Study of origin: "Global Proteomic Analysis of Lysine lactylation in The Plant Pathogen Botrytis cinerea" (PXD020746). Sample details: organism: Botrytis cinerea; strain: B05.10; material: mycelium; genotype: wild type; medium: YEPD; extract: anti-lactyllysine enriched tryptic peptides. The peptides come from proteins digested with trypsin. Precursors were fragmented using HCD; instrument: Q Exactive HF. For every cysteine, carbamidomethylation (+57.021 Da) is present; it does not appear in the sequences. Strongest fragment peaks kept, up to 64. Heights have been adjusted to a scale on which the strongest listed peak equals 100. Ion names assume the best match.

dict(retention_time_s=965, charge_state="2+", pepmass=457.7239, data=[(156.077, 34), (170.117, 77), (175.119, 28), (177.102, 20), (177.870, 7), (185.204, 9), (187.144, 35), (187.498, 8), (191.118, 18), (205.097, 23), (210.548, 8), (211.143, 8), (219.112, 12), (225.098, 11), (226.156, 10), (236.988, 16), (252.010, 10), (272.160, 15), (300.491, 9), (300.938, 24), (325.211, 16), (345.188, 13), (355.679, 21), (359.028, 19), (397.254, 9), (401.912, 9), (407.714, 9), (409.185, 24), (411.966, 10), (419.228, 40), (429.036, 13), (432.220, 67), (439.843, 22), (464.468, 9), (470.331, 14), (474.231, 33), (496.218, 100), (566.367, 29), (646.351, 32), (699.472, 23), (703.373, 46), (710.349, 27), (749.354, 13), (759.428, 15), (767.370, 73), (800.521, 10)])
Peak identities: 175.119 y1, 177.102 a2, 205.097 b2, 345.188 y3-64, 355.679 y5^2+, 409.185 y3, 419.228 b3, 432.220 y4-64, 496.218 y4, 646.351 y5-64, 703.373 y6-64, 710.349 y5, 749.354 y6-18, 767.370 y6
Peptide: FGK[+86.0368]SSM[+15.9949]R
Match probability: 0.90
Modifications: hydroxyisobutyrylation on K3 and oxidation on M6 | Formula: C38H63N11O13S | Theoretical neutral mass: 913.4328 Da | Error: +0.5 ppm | Explained intensity: 49% | Measured neutral mass: 913.433 Da